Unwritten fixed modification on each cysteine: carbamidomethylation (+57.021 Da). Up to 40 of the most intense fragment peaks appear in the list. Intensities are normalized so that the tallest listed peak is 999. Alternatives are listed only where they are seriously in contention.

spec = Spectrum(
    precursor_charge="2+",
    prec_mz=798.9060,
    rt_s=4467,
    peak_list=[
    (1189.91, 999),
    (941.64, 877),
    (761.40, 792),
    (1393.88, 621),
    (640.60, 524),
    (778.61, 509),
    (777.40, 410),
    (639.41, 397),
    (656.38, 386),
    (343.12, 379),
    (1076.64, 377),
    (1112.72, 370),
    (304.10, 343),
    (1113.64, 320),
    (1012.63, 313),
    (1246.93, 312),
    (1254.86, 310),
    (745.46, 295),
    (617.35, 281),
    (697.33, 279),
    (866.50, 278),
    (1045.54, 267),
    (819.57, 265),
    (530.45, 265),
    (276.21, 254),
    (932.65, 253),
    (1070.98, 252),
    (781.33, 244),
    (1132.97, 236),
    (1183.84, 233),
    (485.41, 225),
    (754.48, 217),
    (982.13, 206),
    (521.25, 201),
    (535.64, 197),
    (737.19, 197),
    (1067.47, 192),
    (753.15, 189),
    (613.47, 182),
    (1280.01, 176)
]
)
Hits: {"NDIAAK(carb)YKELGFQG": "very likely"}
Formula: C71H109N19O23 | Precursor error: +1.9 ppm | Intensity explained: 50% | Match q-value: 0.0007
Fragment matches:
521.25,y(5)
778.61,y(7)
941.64,y(8)
1112.72,y(9)
1183.84,y(10)
1254.86,y(11)
343.12,b(3)
485.41,b(5)
656.38,b(6)
819.57,b(7)
1076.64,b(9)
1189.91,b(10)
1246.93,b(11)
1393.88,b(12)
639.41,b(6)-NH3
1113.64,y(9)+i

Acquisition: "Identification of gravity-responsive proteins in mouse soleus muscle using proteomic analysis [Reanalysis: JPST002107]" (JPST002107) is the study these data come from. Sampled organism(s): Mus musculus. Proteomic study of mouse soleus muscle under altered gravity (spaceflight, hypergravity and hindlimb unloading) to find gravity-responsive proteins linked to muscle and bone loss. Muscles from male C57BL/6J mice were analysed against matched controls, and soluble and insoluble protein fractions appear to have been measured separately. Sample details: strain: C57BL/6J; material: soleus muscle; treatment: spaceflight. Proteolytic enzyme: trypsin. Instrument used: LTQ Orbitrap Elite. Expect fragment mass errors of up to 0.5 m/z.